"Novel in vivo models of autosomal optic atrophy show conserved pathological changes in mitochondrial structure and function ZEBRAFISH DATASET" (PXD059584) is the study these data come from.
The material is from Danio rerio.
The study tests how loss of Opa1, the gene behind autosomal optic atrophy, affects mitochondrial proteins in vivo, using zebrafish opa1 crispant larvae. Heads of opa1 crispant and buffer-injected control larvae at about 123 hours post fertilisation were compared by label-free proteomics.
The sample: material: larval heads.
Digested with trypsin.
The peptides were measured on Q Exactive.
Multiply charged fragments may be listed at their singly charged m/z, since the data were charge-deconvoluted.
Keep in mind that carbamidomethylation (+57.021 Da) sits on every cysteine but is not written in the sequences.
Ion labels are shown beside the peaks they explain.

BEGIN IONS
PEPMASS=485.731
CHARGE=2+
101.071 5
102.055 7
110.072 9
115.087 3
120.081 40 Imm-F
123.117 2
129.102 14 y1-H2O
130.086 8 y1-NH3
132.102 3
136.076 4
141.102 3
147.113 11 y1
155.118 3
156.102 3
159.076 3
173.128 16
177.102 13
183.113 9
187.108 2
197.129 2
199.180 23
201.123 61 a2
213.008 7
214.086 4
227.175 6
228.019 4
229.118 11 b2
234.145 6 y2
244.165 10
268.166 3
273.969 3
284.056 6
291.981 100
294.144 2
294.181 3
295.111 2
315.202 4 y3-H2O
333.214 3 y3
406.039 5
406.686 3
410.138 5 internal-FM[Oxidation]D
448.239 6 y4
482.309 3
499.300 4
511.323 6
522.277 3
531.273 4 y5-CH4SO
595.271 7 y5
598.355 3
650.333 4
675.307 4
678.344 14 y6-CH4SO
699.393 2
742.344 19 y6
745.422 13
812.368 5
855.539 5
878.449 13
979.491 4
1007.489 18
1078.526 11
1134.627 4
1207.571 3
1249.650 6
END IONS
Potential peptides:
1. DLFM[Oxidation]DVSK, probability 0.99
Modified residues: oxidation on M4
Formula: C42H67N9O15S
Calculated monoisotopic mass: 969.4477 Da
Cleavages seen: 6 of 7
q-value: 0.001
Protein: Envoplakin (evplb, A0AC58J0P1)
Residues: 77-84
Protein's organism: Danio rerio
Measured neutral mass: 969.447 Da
Order taken from the database: D1-L2